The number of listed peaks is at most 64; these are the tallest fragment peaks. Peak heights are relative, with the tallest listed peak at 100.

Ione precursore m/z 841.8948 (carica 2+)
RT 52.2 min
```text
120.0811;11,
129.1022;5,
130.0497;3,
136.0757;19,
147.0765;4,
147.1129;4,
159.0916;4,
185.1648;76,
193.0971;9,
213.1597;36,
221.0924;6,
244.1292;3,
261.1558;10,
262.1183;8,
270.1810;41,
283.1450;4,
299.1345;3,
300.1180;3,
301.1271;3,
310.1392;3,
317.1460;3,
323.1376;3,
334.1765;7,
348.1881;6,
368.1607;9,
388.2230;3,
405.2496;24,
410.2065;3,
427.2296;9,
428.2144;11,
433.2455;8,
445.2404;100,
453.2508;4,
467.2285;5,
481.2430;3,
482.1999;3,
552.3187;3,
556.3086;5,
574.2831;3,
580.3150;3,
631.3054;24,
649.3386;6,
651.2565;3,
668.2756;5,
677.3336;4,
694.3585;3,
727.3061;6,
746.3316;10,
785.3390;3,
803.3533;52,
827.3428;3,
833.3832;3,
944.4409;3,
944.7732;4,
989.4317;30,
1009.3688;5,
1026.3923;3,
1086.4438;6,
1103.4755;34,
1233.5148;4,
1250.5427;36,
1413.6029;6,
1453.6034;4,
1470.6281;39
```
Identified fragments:
120.0811: immonium F
129.1022: y1-H2O
136.0757: immonium Y
147.1129: y1
159.0916: immonium W
185.1648: a2
193.0971: internal GY-CO
213.1597: b2
221.0924: internal GY
244.1292: y2-NH3
261.1558: y2
262.1183: internal FN
270.1810: b3
299.1345: internal PSN
301.1271: internal NW
334.1765: internal IGY
348.1881: y3
368.1607: internal GYF
405.2496: a4
427.2296: y4-H2O
428.2144: y4-NH3
433.2455: b4
445.2404: y4
481.2430: internal IGYF
482.1999: internal GYFN
552.3187: a5
574.2831: y5
580.3150: b5
631.3054: y6
677.3336: b6-NH3
694.3585: b6
727.3061: y13-NH3²⁺
746.3316: y7
785.3390: y8-H2O
803.3533: y8
833.3832: p-NH3²⁺
989.4317: y9
1086.4438: y10-NH3
1103.4755: y10
1233.5148: y11-NH3
1250.5427: y11
1413.6029: y12
1453.6034: y13-NH3
1470.6281: y13
Putative peptide: VIGYFNWGDGEPSNK (confidence 99%)
Chemical formula: C77H107N19O24 | Theoretical neutral mass: 1681.7736 Da | Precursor error: +0.8 ppm | Matched intensity: 90% | Cleavages seen: 13 of 14 | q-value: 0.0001 | From protein: C-type lectin domain-containing protein (PSYICH_LOCUS7858, A0A9P0CV04) | Location: 109-123 | Protein's organism: Psylliodes chrysocephalus | Measured neutral mass: 1681.775 Da

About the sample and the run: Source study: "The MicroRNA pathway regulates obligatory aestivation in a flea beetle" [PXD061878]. The sample was prepared from Psylliodes chrysocephalus. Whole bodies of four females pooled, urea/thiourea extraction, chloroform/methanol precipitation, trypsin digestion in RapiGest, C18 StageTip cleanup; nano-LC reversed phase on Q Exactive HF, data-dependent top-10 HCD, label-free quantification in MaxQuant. Sample details: material: whole body, adult females (pool of 4). Proteins were subjected to digestion with trypsin. Ions fragmented via HCD.